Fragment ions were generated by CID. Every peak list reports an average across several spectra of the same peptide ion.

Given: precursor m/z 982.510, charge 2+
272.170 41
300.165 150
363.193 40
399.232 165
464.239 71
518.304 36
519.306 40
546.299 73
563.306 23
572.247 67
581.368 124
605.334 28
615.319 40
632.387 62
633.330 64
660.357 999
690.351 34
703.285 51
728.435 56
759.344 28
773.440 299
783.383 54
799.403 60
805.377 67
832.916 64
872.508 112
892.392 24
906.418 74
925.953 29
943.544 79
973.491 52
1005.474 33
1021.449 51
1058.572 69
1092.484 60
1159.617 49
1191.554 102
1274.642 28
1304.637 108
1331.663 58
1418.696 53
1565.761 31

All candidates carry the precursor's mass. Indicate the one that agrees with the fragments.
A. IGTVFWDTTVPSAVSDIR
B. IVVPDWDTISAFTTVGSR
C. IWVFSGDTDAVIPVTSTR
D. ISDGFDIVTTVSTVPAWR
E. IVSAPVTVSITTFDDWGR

Choose C, IWVFSGDTDAVIPVTSTR. b and y ions with a match: 6 for A, 2 for B, 27 for C, 1 for D and 2 for E.

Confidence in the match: very high, 99%
Matched peaks:
- 660.357: y(6)
- 773.440: y(7)
- 399.232: b(3)
- 300.165: b(2)
- 872.508: y(8)
- 1304.637: b(12)
- 1191.554: b(11)
- 943.544: y(9)
- 906.418: b(8)
- 546.299: b(4)
- 464.239: y(4)
- 1058.572: y(10)
- 805.377: b(7)
- 633.330: b(5)
- 832.916: y(16)++
- 1092.484: b(10)
- 1331.663: y(13)
- 783.383: y(15)++
- 1418.696: y(14)
- 973.491: prec-H2O++
- 1021.449: b(9)
- 1159.617: y(11)
- 272.170: a(2)
- 363.193: y(3)
- 615.319: b(5)-H2O
- 518.304: a(4)
- 690.351: b(6)
- 1565.761: y(15)
- 925.953: y(17)++
- 1274.642: y(12)
- 605.334: a(5)
- 563.306: y(5)